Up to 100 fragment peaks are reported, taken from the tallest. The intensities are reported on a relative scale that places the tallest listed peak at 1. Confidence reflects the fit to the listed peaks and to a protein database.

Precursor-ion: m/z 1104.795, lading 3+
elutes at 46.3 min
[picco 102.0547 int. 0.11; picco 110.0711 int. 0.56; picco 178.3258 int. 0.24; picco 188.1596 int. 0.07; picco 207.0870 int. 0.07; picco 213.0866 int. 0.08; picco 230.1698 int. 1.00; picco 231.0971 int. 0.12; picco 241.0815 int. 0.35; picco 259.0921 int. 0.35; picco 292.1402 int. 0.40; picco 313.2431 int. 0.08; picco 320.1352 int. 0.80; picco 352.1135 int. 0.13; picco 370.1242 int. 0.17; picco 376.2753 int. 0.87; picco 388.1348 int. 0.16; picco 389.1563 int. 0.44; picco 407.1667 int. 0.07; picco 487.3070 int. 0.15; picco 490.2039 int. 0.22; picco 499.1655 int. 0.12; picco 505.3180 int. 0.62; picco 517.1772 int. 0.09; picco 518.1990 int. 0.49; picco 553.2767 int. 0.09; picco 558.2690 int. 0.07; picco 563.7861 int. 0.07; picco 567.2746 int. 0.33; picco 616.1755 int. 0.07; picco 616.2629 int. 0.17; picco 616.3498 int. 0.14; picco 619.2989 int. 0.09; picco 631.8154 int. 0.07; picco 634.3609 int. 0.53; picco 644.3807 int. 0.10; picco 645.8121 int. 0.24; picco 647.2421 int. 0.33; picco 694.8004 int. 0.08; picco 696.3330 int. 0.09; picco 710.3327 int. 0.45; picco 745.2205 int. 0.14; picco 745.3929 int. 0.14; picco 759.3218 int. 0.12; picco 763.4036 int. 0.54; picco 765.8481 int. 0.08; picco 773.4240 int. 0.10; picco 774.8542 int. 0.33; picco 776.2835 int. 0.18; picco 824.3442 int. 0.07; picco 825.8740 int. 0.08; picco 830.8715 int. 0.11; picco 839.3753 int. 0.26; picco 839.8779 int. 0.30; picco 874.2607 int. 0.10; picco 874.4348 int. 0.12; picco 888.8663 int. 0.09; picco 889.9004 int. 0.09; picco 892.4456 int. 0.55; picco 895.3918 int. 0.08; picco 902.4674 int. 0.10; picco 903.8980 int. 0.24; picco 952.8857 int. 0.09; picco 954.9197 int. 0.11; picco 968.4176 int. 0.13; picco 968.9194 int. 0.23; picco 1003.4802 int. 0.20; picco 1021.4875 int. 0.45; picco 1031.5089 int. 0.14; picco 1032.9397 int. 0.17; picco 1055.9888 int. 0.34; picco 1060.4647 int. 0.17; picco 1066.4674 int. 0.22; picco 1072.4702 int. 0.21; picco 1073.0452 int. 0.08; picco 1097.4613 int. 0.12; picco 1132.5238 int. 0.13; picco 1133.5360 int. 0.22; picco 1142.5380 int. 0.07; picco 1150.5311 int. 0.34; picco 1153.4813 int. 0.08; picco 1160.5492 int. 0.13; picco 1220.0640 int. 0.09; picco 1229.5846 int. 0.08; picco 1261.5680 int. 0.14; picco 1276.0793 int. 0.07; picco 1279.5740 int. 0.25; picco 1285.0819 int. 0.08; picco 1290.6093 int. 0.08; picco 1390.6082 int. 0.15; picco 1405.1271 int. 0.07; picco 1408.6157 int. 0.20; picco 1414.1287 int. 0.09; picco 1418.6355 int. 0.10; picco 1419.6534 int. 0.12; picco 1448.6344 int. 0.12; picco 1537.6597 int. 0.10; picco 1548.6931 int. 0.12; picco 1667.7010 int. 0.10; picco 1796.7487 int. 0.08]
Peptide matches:
* [TMT6plex]-M[Oxidation]GDVM[Oxidation]VLVDS[Phospho]EEEEEEEEEEEEK[TMT6plex]	99%
Modifications: a TMT 6/10/11-plex tag on the N-terminus, oxidation on M1, oxidation on M5, phosphorylation on S10 and a TMT 6/10/11-plex tag on K23 | Calculated monoisotopic mass: 3311.3763 Da | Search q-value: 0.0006 | From protein: V-set and immunoglobulin domain-containing protein 10 (Vsig10, D3YX43) | Protein positions: 469-491 | Protein's organism: Mus musculus | Order not shown by the fragments: M1-E13
Interpreted peaks:
  102.0547 immonium E
  230.1698 intact tag
  370.1242 int. EEE-H2O
  376.2753 y1
  388.1348 int. EEE
  487.3070 y2-H2O
  505.3180 y2
  517.1772 int. EEEE
  616.3498 y3-H2O
  634.3609 y3
  745.3929 y4-H2O
  763.4036 y4
  874.4348 y5-H2O
  892.4456 y5
  1003.4802 y6-H2O
  1021.4875 y6
  1132.5238 y7-H2O
  1150.5311 y7
  1261.5680 y8-H2O
  1279.5740 y8
  1390.6082 y9-H2O
  1408.6157 y9
  1537.6597 y10

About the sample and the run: The sample derives from Mus musculus. Conditions of this sample: strain: C57BL/6J; material: quadriceps muscle; extract: TiO2 phosphopeptide enrichment (acetyl-lysine flow-through); sex: female; mixed groups: young, aged, aged + Corylin, pooled reference. The peptides result from digestion with trypsin. Instrument | Orbitrap Fusion Lumos.